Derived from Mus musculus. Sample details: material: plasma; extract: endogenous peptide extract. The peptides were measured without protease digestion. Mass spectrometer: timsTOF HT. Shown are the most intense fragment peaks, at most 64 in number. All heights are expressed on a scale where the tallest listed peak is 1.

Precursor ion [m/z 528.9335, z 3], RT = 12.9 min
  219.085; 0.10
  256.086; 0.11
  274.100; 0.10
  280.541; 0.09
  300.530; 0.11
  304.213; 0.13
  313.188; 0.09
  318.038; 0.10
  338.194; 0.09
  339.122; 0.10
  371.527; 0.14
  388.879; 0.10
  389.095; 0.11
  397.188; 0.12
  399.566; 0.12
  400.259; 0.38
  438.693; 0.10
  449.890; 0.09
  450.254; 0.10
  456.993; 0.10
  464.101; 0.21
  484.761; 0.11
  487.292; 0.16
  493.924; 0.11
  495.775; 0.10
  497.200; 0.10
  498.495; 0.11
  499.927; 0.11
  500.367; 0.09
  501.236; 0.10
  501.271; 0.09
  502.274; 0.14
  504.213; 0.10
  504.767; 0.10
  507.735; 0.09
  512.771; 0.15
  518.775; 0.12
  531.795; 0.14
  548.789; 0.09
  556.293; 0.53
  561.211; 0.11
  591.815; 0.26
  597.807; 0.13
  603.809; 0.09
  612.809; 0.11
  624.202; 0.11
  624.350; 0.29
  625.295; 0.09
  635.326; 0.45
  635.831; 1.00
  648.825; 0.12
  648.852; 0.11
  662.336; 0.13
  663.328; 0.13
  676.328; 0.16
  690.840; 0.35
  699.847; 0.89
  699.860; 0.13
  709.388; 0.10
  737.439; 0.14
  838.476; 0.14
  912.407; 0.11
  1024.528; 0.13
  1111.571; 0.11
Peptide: SVESASGETLHSPKVG
Certainty: 99%
Alternatives: n/a
Modifications: none
Theoretical neutral mass: 1583.7791 Da
Mass error: -0.3 ppm
Intensity explained: 40%
Bonds covered: 11 of 15
Species: Mus musculus
Neutral mass: 1583.779 Da
Explained peaks: y14++ at 699.847; y11++ at 556.293; y13++ at 635.326; y4 at 400.259; y14-H2O++ at 690.840; y6 at 624.350; y12++ at 591.815; y5 at 487.292; y10++ at 512.771; y7 at 737.439; y8 at 838.476; y10 at 1024.528; y11 at 1111.571; y15+++ at 499.927; internal SPK at 313.188